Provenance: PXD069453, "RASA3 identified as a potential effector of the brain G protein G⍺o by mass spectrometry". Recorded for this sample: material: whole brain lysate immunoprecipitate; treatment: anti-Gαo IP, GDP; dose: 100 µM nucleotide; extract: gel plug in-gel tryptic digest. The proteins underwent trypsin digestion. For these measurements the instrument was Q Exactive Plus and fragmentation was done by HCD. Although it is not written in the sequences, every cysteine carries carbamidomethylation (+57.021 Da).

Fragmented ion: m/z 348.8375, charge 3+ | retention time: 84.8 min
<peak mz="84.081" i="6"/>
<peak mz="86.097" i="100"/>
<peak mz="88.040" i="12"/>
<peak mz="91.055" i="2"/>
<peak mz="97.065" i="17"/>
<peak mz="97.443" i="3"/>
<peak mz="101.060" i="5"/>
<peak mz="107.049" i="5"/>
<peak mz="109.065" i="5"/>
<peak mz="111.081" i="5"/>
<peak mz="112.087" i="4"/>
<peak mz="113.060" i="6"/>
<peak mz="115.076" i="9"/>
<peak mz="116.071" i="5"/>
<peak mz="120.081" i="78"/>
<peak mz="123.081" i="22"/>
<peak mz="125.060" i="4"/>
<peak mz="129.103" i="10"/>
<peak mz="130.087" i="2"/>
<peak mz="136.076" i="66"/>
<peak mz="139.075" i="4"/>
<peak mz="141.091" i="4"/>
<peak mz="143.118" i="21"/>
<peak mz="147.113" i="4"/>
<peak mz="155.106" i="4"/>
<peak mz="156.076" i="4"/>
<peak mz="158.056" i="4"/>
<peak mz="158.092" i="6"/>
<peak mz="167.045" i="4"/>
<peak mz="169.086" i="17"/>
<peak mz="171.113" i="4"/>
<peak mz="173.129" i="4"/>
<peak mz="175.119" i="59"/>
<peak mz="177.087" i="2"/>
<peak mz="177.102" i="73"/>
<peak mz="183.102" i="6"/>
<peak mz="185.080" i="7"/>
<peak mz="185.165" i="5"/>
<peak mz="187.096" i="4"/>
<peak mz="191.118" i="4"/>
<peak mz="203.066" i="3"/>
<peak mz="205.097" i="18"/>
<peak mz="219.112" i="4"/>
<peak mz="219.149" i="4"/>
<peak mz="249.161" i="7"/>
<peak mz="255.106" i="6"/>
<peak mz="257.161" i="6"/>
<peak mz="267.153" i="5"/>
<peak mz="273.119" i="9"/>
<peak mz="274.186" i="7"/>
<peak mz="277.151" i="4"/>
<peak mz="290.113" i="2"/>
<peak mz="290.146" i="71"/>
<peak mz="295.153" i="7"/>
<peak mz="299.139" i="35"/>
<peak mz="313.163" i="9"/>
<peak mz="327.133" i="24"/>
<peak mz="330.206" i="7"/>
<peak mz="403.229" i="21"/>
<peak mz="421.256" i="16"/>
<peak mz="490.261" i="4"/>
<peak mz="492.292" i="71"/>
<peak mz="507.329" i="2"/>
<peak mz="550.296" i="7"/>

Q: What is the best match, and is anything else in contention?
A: YYLDSLDR - 98%

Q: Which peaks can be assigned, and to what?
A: 86.097 [imm. L/I] | 290.146 [y2] | 136.076 [imm. Y] | 175.119 [y1] | 299.139 [a2] | 327.133 [b2] | 403.229 [y3] | 88.040 [imm. D] | 273.119 [y2-17] | 158.092 [y1-17] | 112.087 [imm. R-17] | 490.261 [y4] | 203.066 [internal-DS]

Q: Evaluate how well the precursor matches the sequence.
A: Error in ppm: -1.6 (calculated m/z 348.8381).

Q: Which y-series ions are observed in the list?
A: y1, y2, y3 and y4.

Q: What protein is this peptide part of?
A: Guanine nucleotide-binding protein G(o) subunit alpha (Gnao1, P18872), residues 155 to 162.